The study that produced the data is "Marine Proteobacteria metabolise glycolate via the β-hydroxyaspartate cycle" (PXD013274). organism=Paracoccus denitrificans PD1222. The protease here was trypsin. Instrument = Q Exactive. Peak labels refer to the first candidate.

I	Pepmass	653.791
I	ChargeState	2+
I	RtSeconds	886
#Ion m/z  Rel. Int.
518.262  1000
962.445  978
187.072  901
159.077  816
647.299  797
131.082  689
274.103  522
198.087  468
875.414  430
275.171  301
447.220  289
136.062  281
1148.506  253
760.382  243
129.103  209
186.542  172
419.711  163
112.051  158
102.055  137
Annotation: imm E 102.055, y1-H2O 129.103, a2 131.082, b2 159.077, internal GE 187.072, b3-H2O 198.087, internal SGE 274.103, y3 275.171, y5 447.220, y6 518.262, y7 647.299, y8 760.382, y9 875.414, y10 962.445, y12 1148.506
Hits:
1. ASGESDLEAGDGAK (0.99)
Chemical formula: C51H83N15O25 | Calculated monoisotopic mass: 1305.5685 Da | Matched intensity: 91% | Bonds covered: 8 of 13 | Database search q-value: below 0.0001 | Protein: Acriflavin resistance protein (Pden_3889, A1B8W1) | Measured neutral mass: 1305.567 Da | Stretches of unproven order: A1-S2, G3-E4, G10-D11, G12-K14